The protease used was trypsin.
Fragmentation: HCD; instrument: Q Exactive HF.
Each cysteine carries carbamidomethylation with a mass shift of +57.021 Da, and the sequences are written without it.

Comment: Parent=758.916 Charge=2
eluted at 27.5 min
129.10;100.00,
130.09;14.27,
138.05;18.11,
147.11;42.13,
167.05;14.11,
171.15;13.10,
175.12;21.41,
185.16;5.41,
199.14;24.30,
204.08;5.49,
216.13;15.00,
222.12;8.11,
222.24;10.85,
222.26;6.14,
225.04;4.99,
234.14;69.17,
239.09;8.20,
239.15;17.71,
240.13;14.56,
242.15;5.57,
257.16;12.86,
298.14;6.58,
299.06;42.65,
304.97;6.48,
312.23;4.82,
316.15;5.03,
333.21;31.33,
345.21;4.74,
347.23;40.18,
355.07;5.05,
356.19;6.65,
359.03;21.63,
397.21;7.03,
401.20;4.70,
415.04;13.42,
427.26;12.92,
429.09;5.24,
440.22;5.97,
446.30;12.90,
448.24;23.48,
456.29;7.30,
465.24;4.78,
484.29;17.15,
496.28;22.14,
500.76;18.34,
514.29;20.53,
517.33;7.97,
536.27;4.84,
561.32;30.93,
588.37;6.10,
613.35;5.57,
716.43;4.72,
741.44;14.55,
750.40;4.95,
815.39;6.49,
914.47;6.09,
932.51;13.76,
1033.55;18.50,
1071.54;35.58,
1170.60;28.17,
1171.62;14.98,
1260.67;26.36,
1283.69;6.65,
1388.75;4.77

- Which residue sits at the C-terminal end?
  K = lysine.

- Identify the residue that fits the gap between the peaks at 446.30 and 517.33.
  The gap equals 71.03 and corresponds to alanine (A), which has a residue mass of 71.04.

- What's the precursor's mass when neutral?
  1515.817 Da, calculated as (m/z − 1.00728) × 2.

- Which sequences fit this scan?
  KQGGITSEQAAVISK
Estimated probability: 99%

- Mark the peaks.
  147.11 is y1 | 234.14 is y2 | 347.23 is y3 | 446.30 is y4 | 517.33 is y5 | 588.37 is y6 | 716.43 is y7 | 932.51 is y9 | 1033.55 is y10 | 1260.67 is y13 | 1388.75 is y14 | 257.16 is b2 | 484.29 is b5 | 401.20 is b8^2+ | 465.24 is b9^2+ | 500.76 is b10^2+ | 1071.54 is b11 | 536.27 is b11^2+ | 1170.60 is b12 | 1283.69 is b13 | 129.10 is y1-18 | 130.09 is y1-17 | 216.13 is y2-18 | 239.15 is b2-18 | 240.13 is b2-17 | 456.29 is a5 | 750.40 is precursor-17^2+ | 242.15 is internal-AAV | 356.19 is internal-QGGI

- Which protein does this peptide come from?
  COMM domain-containing protein 1 (Commd1, Q8K4M5), residues 81 to 95 (not unique: other genes encoding it, 1).

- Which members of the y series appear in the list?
  y1, y2, y3, y4, y5, y6, y7, y9, y10, y13 and y14.

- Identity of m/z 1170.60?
  mz=1170.60; ion=b12; description=the first 12 residues (KQGGITSEQAAV), charge 1+

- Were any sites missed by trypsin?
  1 in total, after K1.